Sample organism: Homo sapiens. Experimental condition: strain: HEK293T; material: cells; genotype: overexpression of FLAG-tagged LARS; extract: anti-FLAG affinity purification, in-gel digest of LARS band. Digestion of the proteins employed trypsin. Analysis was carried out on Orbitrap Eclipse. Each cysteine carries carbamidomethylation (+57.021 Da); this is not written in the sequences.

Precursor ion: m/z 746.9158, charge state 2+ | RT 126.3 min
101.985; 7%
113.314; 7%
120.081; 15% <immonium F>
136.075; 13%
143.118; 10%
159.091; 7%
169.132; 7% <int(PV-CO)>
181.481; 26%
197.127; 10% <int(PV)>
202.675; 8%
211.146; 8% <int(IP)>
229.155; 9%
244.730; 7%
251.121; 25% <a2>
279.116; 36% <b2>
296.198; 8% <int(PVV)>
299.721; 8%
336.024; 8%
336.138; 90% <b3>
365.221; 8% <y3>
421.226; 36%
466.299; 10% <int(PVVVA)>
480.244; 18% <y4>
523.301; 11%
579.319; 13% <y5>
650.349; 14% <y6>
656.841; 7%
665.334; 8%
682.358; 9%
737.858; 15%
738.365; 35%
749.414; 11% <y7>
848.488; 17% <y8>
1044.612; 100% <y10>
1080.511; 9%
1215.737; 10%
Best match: MFGIPVVVAVN[Deamidated]AFK
How sure: very high
Next best: none found
Molecular formula: C72H113N15O17S; Monoisotopic mass: 1491.8160 Da; Share of listed intensity explained: 61%; Bond coverage: 9 of 13; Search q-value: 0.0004; Protein: C-1-tetrahydrofolate synthase, cytoplasmic (MTHFD1, P11586); Residues: 747-760; Organism: Homo sapiens